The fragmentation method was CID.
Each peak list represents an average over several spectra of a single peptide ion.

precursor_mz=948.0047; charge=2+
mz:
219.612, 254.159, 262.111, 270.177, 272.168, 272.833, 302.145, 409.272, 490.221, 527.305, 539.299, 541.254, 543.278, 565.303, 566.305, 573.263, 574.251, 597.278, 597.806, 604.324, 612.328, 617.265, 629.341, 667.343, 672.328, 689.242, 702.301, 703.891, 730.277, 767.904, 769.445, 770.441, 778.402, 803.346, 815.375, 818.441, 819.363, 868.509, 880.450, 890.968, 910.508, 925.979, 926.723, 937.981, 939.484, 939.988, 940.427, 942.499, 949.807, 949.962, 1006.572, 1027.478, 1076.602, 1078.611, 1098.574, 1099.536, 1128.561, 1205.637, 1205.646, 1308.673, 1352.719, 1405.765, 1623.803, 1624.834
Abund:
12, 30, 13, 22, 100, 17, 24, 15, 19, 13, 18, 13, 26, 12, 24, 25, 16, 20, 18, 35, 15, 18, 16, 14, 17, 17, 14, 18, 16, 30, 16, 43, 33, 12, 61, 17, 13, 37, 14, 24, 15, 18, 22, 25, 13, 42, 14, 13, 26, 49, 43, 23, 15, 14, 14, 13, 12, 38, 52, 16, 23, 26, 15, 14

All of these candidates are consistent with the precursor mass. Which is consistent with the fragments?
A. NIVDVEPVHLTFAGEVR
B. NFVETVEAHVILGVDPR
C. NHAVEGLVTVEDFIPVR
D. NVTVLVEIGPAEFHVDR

Choice B, NFVETVEAHVILGVDPR.

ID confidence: 99%
Identified fragments: y2-H2O = 254.159, b2 = 262.111, int LGV = 270.177, y2 = 272.168, b4 = 490.221, y5 = 543.278, b5-H2O = 573.263, b5-NH3 = 574.251, b6-H2O = 672.328, y14^2 = 767.904, y7 = 769.445, b7 = 819.363, y8 = 868.509, y16^2 = 890.968, prec-NH3^2 = 939.484, b9 = 1027.478, y10 = 1076.602, y11 = 1205.646, b12 = 1352.719, y13 = 1405.765, b15 = 1623.803